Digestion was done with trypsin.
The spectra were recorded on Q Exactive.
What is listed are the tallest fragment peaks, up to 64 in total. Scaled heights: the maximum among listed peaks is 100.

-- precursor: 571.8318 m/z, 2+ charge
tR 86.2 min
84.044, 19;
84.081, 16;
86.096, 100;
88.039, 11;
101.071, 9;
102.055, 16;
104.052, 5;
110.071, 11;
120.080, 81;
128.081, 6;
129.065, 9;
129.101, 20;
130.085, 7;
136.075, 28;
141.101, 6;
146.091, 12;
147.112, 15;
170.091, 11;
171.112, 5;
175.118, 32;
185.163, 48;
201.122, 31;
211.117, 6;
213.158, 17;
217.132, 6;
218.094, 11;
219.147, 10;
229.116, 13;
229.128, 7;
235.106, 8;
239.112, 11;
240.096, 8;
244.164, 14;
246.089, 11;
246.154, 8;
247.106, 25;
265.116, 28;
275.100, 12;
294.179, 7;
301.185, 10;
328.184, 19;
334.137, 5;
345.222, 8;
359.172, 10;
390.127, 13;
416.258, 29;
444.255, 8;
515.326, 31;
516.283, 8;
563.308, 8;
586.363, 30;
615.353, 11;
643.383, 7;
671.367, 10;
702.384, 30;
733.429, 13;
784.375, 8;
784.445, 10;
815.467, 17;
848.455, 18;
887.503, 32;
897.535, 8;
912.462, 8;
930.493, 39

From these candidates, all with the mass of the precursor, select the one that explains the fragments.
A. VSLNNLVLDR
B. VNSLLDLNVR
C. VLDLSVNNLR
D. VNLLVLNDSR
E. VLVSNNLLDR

The answer is C. b and y ions matched in the spectrum: 1 for A, 1 for B, 8 for C, 1 for D and 3 for E.

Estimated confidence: 99%
Explained peaks: imm(L/I) at 86.096, a2 at 185.163, y8 at 930.493, y1 at 175.118, y6 at 702.384, b3 at 328.184, y7 at 815.467, b2 at 213.158, y5 at 615.353, imm(D) at 88.039, y4 at 516.283, prec-NH3^2 at 563.308
Apparently also in the isolation window: EYDFAVAVAR [z=2] - y2 at 246.154, y3 at 345.222, y4 at 416.258, y5 at 515.326, y6 at 586.363, y7 at 733.429, y8 at 848.455